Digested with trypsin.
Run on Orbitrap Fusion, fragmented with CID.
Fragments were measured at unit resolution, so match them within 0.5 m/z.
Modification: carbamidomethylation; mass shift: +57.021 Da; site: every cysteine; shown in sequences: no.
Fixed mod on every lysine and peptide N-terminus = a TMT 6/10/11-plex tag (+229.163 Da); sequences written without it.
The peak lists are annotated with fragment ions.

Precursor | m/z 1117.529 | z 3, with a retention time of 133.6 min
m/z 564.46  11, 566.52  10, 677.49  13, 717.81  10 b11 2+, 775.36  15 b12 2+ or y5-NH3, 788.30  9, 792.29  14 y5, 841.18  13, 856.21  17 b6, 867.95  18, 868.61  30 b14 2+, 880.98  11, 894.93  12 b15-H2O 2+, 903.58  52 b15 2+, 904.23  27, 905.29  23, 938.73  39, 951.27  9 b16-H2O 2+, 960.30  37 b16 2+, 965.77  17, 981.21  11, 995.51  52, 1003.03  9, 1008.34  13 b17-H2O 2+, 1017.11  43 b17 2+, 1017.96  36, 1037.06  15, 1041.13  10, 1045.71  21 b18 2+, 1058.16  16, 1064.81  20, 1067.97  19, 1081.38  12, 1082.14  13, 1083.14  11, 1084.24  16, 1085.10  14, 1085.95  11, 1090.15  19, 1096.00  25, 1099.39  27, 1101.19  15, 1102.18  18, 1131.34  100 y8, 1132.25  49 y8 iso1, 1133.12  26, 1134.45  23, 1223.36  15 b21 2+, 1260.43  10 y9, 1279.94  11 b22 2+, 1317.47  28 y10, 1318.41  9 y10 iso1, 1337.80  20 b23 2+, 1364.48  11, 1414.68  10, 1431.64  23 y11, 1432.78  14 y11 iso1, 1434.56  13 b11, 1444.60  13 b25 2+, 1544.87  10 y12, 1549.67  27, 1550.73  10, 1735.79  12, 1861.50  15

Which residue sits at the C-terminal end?
Lysine, symbol K.

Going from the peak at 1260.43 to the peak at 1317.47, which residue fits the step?
The gap is 57.04, which matches glycine (G), residue mass 57.02.

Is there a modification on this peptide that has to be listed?
No, none to report.

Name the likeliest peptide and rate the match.
LHGGFDSDCSEDGEALNGEPELDLTSK (99%)

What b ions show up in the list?
b6, b11, b14, b15, b16, b17, b18, b21, b22, b23 and b25.

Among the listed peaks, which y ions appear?
y5, y8, y9, y10, y11 and y12.

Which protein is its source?
GTP-binding protein 1 (GTPBP1, O00178), residues 38 to 64.

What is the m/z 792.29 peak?
That's y5 at m/z 792.29, in other words the last 5 residues (DLTSK), charge 1+.